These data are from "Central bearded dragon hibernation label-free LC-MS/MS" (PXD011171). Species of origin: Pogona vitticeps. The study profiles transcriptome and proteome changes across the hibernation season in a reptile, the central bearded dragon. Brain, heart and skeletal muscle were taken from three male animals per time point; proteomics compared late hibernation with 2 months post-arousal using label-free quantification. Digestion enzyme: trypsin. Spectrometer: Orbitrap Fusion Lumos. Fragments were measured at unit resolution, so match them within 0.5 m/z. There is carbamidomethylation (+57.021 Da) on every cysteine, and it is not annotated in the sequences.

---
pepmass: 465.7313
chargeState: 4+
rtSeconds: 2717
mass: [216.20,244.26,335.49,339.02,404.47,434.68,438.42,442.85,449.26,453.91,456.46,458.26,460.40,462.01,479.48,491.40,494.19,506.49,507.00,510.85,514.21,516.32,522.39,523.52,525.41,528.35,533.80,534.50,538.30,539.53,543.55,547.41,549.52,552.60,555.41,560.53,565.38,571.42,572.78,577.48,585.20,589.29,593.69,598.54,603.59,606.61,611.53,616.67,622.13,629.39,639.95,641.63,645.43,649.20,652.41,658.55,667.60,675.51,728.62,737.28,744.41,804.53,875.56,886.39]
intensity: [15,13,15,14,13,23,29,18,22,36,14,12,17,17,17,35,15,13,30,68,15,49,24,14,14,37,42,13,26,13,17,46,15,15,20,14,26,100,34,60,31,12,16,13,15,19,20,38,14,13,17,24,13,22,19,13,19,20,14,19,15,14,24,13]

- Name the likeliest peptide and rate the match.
  1) MEEHEETVAEKLVSTK (0.99)

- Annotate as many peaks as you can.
  547.41: y5; 491.40: y13+++; 438.42: y8++; 875.56: y8; 675.51: y6; 667.60: y12++; 804.53: y7; 886.39: b7